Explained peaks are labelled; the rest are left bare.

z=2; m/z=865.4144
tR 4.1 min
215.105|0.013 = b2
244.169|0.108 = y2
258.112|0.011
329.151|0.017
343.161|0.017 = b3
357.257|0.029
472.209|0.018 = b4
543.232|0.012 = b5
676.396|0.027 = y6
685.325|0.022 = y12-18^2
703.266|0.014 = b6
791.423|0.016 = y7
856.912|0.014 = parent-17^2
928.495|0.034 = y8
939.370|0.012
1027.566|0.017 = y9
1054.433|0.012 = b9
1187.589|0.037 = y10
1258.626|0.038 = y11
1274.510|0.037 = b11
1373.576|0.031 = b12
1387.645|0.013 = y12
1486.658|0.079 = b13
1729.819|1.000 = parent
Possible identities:
1. DVQEAC[+57.0215]VHDGYVLPK - high, 99%
Mods: carbamidomethylation on C6
Formula: C75H116N20O25S
Calculated mass: 1728.8141 Da
Precursor error: +0.1 ppm
Cleavages seen: 11 of 14
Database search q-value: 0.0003
Neutral mass: 1728.814 Da

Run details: Recorded for this sample: organism: Hordeum vulgare; material: seed embryo; extract: phosphopeptide enrichment (HAMMOC). The sample was digested using trypsin. Spectra were acquired on TripleTOF 5600.